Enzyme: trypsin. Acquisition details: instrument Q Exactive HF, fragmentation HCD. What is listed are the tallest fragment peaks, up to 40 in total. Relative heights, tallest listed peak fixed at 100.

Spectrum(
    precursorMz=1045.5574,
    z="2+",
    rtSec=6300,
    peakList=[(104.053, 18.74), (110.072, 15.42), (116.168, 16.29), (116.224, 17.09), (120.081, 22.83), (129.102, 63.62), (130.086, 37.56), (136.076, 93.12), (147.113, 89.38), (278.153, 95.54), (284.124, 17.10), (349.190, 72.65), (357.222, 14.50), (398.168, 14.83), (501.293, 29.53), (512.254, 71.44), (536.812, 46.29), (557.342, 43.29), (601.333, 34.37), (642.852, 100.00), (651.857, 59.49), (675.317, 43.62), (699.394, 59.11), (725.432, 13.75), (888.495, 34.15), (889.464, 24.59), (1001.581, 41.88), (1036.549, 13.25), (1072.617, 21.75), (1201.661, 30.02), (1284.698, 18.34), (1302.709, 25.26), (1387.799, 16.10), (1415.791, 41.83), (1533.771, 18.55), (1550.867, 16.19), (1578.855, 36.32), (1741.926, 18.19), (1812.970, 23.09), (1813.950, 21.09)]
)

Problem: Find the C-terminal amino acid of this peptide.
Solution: Residue: lysine (K).

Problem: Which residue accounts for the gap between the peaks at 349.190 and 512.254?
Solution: The difference is 163.064, which corresponds to tyrosine (Y), residue mass 163.063.

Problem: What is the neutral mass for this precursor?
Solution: That works out to 2089.100 Da: (m/z − 1.00728) × 2.

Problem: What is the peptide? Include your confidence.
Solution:
1) SIRSIPAYLAETLYYAMK, very strong

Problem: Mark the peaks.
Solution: b12-H2O++ = 642.852, y2+ = 278.153, imm(Y) = 136.076, y1+ = 147.113, y3+ = 349.190, y4+ = 512.254, y1-H2O+ = 129.102, b12++ = 651.857, b13-H2O++ = 699.394, b10++ = 536.812, y5+ = 675.317, b5+ = 557.342, b9+ = 1001.581, b13+ = 1415.791, y1-NH3+ = 130.086, b14+ = 1578.855, b11++ = 601.333, b8+ = 888.495, b11+ = 1201.661, b9++ = 501.293, b12+ = 1302.709, b16+ = 1812.970, b10+ = 1072.617, imm(M) = 104.053, y13+ = 1533.771, b12-H2O+ = 1284.698, b15+ = 1741.926, a14+ = 1550.867, a13+ = 1387.799, b3+ = 357.222, b7+ = 725.432, precursor-H2O++ = 1036.549